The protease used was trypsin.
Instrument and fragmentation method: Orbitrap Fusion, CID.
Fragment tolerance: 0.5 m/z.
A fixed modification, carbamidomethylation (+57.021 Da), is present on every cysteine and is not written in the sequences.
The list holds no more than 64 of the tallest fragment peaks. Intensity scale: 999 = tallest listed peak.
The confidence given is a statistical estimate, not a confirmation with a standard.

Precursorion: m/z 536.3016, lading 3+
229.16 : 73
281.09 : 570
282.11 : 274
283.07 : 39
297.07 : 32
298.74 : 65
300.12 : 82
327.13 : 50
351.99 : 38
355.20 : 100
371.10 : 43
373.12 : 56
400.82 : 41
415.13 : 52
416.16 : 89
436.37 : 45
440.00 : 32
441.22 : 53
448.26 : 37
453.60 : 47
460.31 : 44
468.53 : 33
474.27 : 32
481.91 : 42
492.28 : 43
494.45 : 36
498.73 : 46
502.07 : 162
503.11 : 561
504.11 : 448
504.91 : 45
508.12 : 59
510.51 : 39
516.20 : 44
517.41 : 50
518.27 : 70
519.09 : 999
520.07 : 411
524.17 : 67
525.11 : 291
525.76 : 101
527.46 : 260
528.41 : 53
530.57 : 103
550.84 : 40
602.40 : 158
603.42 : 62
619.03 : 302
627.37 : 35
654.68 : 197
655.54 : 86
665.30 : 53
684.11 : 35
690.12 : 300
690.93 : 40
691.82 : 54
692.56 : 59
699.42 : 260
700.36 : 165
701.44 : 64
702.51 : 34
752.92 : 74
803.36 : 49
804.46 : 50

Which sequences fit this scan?
NNAAHGIEVVGEKLR (near certain, 99%)

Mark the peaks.
503.11: b10 2+, 619.03: y11 2+, 690.12: y13 2+, 527.46: y4-H2O, 654.68: y12 2+, 602.40: y5, 530.57: precursor-H2O 3+, 416.16: y3, 300.12: b3, 229.16: b2, 603.42: y5 iso1, 508.12: b5, 371.10: b4